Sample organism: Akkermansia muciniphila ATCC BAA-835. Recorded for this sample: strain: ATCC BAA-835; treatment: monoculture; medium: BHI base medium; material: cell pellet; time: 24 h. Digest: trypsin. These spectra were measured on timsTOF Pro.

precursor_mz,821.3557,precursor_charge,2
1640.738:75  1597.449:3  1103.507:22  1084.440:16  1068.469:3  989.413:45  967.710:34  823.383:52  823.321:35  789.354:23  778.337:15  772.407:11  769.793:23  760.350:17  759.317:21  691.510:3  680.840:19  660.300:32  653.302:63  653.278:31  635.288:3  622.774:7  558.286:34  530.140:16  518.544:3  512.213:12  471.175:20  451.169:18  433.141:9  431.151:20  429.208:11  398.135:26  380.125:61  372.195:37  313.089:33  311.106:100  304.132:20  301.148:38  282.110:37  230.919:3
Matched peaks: 311.106 = b2; 380.125 = b3-H2O; 398.135 = b3; 451.169 = b4-H2O; 558.286 = y5; 635.288 = b6-H2O; 653.302 = b6; 760.350 = y7; 789.354 = prec-CH4SO++; 989.413 = y9; 1084.440 = b10
Match: M[Oxidation]YSAALNDSDPGQEK
Estimated probability: 65%
Other candidates: none
Precursor neutral mass: 1640.697 Da